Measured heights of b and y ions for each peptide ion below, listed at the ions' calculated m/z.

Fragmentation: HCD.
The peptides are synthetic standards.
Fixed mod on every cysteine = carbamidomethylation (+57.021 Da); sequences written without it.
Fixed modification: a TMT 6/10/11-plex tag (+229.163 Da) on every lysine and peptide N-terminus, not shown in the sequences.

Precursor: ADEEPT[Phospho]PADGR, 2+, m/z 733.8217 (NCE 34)
'175.119' '12' "y1"
'232.140' '89' "y2"
'301.207' '8' "b1"
'347.167' '7' "y3"
'416.234' '27' "b2"
'515.257' '100' "y5"
'545.277' '17' "b3"
'674.319' '56' "b4"
'771.372' '3' "b5"
'793.324' '4' "y7"
'1235.503' '3' "b9"

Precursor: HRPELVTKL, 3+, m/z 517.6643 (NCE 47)
'132.102' '7' "y1"
'184.118' '6' "b1^2"
'262.169' '11' "b2^2"
'310.695' '4' "b3^2"
'367.229' '38' "b1"
'375.216' '94' "b4^2"
'431.758' '18' "b5^2"
'489.360' '58' "y2"
'523.330' '24' "b2"
'531.817' '7' "b7^2"
'590.407' '100' "y3"
'592.882' '10' "y8^2"
'689.476' '41' "y4"
'749.426' '27' "b4"
'802.560' '13' "y5"
'862.510' '14' "b5"
'931.603' '4' "y6"
'961.578' '7' "b6"
'1028.655' '23' "y7"
'1062.626' '8' "b7"

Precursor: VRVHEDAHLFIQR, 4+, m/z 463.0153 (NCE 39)
'175.119' '33' "y1"
'243.174' '3' "b2^2"
'303.178' '10' "y2"
'322.517' '2' "b6^3"
'329.239' '2' "b1"
'361.237' '7' "b4^2"
'416.262' '18' "y3"
'425.758' '9' "b5^2"
'483.272' '100' "b6^2"
'485.340' '2' "b2"
'518.790' '18' "b7^2"
'563.330' '34' "y4"
'587.320' '8' "b8^2"
'676.414' '13' "y5"
'721.467' '1' "b4"
'850.510' '2' "b5"
'965.537' '16' "b6"
'1036.574' '5' "b7"

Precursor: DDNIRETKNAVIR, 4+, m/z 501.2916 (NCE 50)
'175.119' '100' "y1"
'288.203' '14' "y2"
'345.197' '43' "b1"
'387.271' '8' "y3"
'422.230' '8' "b5^2"
'458.309' '13' "y4"
'460.224' '93' "b2"
'465.308' '5' "y6^2"
'477.605' '7' "b8^3"
'486.751' '2' "b6^2"
'514.981' '2' "y11^3"
'515.619' '12' "b9^3"
'515.832' '6' "y7^2"
'537.275' '3' "b7^2"
'539.298' '3' "b10^3"
'553.323' '2' "y12^3"
'572.352' '14' "y5"
'574.267' '57' "b3"
'580.353' '7' "y8^2"
'687.351' '12' "b4"
'1073.542' '2' "b7"

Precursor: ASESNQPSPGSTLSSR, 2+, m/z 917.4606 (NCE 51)
'175.119' '69' "y1"
'262.151' '17' "y2"
'301.207' '100' "b1"
'349.183' '13' "y3"
'388.239' '67' "b2"
'446.230' '1' "y9^2"
'462.267' '11' "y4"
'517.282' '83' "b3"
'563.315' '6' "y5"
'604.314' '46' "b4"
'650.347' '4' "y6"
'707.368' '4' "y7"
'718.357' '47' "b5"
'804.421' '11' "y8"
'846.415' '20' "b6"
'891.453' '3' "y9"
'943.468' '1' "b7"
'988.506' '8' "y10"
'1030.500' '2' "b8"

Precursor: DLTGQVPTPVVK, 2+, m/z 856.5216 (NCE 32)
'345.197' '18' "b1"
'376.276' '40' "y1"
'458.281' '15' "b2"
'475.344' '21' "y2"
'559.329' '17' "b3"
'616.350' '7' "b4"
'671.465' '37' "y4"
'744.409' '64' "b5"
'772.513' '5' "y5"
'843.477' '85' "b6"
'869.566' '100' "y6"
'940.530' '3' "b7"
'968.634' '13' "y7"
'1041.578' '11' "b8"
'1153.714' '14' "y9"
'1237.699' '5' "b10"
'1254.762' '7' "y10"
'1336.767' '5' "b11"
'1367.846' '4' "y11"

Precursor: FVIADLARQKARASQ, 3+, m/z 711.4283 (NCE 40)
'147.076' '9' "y1"
'234.108' '4' "y2"
'377.239' '44' "b1"
'445.274' '2' "y6^2"
'461.247' '3' "y4"
'476.307' '37' "b2"
'509.304' '1' "y7^2"
'532.284' '5' "y5"
'558.342' '6' "b8^2"
'587.354' '3' "y8^2"
'589.391' '19' "b3"
'622.873' '4' "y9^2"
'660.428' '11' "b4"
'679.415' '100' "y10^2"
'736.928' '3' "y11^2"
'772.447' '5' "y12^2"
'775.455' '63' "b5"
'828.989' '8' "y13^2"
'836.519' '5' "b11^2"
'878.523' '13' "y14^2"
'888.539' '9' "b6"
'889.542' '8' "y6"
'959.576' '6' "b7"
'1017.600' '8' "y7"

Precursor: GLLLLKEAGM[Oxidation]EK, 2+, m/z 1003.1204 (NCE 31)
'287.192' '9' "b1"
'376.276' '100' "y1"
'400.276' '54' "b2"
'505.318' '30' "y2"
'513.360' '86' "b3"
'548.897' '6' "b6^2"
'613.418' '13' "b7^2"
'626.444' '92' "b4"
'633.860' '9' "y7^2"
'648.936' '12' "b8^2"
'652.354' '12' "y3"
'690.402' '21' "y8^2"
'709.375' '36' "y4"
'739.528' '78' "b5"
'746.944' '28' "y9^2"
'750.965' '6' "b10^2"
'780.412' '53' "y5"
'803.486' '18' "y10^2"
'815.486' '25' "b11^2"
'860.028' '11' "y11^2"
'909.455' '48' "y6"
'1096.786' '69' "b6"
'1225.828' '80' "b7"
'1266.713' '51' "y7"
'1296.865' '49' "b8"
'1353.887' '19' "b9"
'1379.797' '35' "y8"
'1492.881' '28' "y9"
'1605.965' '12' "y10"
'1629.965' '25' "b11"

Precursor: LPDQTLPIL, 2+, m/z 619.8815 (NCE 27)
'245.186' '3' "y2"
'342.239' '76' "y3"
'455.323' '3' "y4"
'555.334' '4' "b3"
'683.393' '4' "b4"
'784.440' '23' "b5"
'896.509' '3' "y8"
'897.524' '100' "b6"
'1107.661' '1' "b8"